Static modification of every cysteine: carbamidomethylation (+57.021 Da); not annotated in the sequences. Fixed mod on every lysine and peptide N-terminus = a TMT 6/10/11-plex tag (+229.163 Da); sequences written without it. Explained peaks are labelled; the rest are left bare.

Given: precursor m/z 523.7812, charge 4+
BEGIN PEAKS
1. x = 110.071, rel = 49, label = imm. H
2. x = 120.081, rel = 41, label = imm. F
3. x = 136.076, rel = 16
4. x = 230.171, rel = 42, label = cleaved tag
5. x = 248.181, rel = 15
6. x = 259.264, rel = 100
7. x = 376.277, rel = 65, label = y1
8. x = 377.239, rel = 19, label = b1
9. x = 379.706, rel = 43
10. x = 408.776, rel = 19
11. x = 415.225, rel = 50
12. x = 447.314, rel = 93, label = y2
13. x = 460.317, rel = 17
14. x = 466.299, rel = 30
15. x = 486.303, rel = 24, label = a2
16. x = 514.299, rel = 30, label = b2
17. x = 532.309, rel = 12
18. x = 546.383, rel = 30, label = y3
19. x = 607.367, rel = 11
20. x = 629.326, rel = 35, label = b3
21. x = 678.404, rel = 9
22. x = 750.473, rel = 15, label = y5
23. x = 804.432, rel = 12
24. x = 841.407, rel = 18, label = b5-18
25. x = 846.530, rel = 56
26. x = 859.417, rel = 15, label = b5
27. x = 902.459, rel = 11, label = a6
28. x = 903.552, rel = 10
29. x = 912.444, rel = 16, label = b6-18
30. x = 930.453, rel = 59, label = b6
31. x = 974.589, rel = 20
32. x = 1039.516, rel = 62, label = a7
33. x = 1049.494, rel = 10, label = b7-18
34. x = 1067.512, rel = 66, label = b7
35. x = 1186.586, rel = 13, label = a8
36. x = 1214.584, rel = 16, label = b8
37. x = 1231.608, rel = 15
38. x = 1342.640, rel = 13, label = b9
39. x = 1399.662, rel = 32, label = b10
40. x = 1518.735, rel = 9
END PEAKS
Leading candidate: FHN[Deamidated]ETAHFQGFVAK (high, 99%)
Modifications: deamidation on N3
Mass error: +0.6 ppm
Intensity explained: 64%
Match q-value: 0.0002
From protein: Putative monooxygenase YcnE (ycnE, P94425)
Precursor neutral mass: 2091.096 Da

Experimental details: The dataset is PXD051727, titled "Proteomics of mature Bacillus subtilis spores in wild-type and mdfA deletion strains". organism=Bacillus subtilis PY79. Digestion enzyme: trypsin. Instrument used: Orbitrap Fusion.